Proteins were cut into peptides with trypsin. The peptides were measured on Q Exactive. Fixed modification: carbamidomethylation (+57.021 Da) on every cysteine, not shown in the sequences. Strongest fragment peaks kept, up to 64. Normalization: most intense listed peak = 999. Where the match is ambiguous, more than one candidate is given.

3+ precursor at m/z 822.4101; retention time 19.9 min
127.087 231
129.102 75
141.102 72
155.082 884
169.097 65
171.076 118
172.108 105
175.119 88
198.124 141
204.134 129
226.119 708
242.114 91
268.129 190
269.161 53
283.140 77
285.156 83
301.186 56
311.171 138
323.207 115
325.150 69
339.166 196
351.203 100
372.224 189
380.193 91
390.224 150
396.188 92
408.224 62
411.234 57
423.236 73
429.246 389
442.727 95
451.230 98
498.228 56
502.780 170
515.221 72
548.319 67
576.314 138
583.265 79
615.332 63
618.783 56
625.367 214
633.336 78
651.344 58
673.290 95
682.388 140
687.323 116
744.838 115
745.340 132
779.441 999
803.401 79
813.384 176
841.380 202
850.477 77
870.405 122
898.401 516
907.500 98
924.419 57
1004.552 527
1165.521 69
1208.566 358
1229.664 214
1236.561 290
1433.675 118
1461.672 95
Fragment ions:
204.134,y(2)
372.224,y(4)
429.246,y(5)
625.367,y(7)
682.388,y(8)
779.441,y(9)
390.224,y(9)++
850.477,y(10)
907.500,y(11)
1004.552,y(12)
502.780,y(12)++
1229.664,y(15)
615.332,y(15)++
803.401,y(28)+++
515.221,b(5)
673.290,b(7)
1165.521,b(13)
583.265,b(13)++
1236.561,b(14)
618.783,b(14)++
1461.672,b(17)
129.102,y(1)-H2O
1208.566,a(14)
1433.675,a(17)
226.119,PGA internal
242.114,GPS internal
283.140,GAPG internal
311.171,GPVG internal
339.166,PSGP internal
351.203,PGPV internal
380.193,PGAPG internal
408.224,PGPVG internal
451.230,PGAPGA internal
ID: GDRGETGPSGPPGAPGAPGAPGPVGPAGK
Estimated probability: 90%
Monoisotopic mass: 2464.2095 Da
Error: -0.4 ppm
Share of listed intensity explained: 59%
Backbone bonds with an ion: 14 of 28
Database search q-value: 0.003
Residues whose order the peaks leave open: D2-E5, T6-G7, P8-G13, P15-A17, P23-V24, P26-A27, G28-K29